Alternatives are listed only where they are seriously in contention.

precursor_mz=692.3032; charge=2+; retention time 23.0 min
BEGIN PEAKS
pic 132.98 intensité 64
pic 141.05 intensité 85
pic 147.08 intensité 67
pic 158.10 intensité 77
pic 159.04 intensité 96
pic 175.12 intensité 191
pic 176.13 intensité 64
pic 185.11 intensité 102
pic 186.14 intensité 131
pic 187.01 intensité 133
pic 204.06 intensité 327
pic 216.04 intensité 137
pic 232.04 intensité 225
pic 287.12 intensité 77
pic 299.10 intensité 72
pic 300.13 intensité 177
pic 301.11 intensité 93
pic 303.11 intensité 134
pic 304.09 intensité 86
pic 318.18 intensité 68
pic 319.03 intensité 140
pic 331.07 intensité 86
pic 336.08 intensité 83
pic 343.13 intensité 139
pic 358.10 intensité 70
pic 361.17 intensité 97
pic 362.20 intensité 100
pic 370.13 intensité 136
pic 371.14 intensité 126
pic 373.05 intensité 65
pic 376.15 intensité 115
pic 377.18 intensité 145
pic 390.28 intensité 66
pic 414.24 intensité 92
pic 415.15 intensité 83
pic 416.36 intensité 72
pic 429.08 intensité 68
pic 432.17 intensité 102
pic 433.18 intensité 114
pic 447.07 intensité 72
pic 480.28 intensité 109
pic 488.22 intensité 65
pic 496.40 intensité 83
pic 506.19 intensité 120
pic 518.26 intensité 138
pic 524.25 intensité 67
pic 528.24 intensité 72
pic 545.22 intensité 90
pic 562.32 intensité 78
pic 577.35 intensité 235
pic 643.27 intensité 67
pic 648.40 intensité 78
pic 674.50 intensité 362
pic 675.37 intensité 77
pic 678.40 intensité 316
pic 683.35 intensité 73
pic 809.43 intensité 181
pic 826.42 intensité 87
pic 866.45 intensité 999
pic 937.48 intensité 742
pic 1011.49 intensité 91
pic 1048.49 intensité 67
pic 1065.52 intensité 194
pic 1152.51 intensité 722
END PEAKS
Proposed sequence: C[Carbamidomethyl]ASQAGMTAYGTR[Label:13C(6)15N(4)] (secure)
Mods: carbamidomethylation on C1 and a heavy SILAC label on R13
Elemental formula: C48[13C]6H88N14[15N]4O20S2
Monoisotopic mass: 1382.5946 Da
Mass error: -2.0 ppm
Share of listed intensity explained: 53%
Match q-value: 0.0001
Organism: Homo sapiens
Precursor neutral mass: 1382.592 Da
Order not shown by the fragments: C1-A2, G11-T12
Peak assignments: 132.98 a1, 185.11 y1, 204.06 a2, 232.04 b2, 319.03 b3, 343.13 y3, 429.08 b4-H2O, 447.07 b4, 488.22 y4-H2O, 506.19 y4, 518.26 b5, 524.25 y10-H2O++, 577.35 y5, 678.40 y6, 683.35 parent-H2O++, 809.43 y7, 866.45 y8, 937.48 y9, 1048.49 y10-NH3, 1065.52 y10, 1152.51 y11

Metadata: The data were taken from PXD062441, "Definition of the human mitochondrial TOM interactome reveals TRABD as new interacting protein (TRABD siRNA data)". Taxon: Homo sapiens. Sample details: strain: HEK293 Flp-In T-REx; material: whole cell lysate; medium: SILAC DMEM high glucose with 10% dialyzed FBS; time: 72 h after siRNA transfection; silac mix: TRABD siRNA versus non-targeting siRNA. Protein digestion was performed with trypsin. Data were collected with HCD fragmentation on Orbitrap Ascend. Low-resolution MS/MS; allow 0.5 m/z on fragment masses.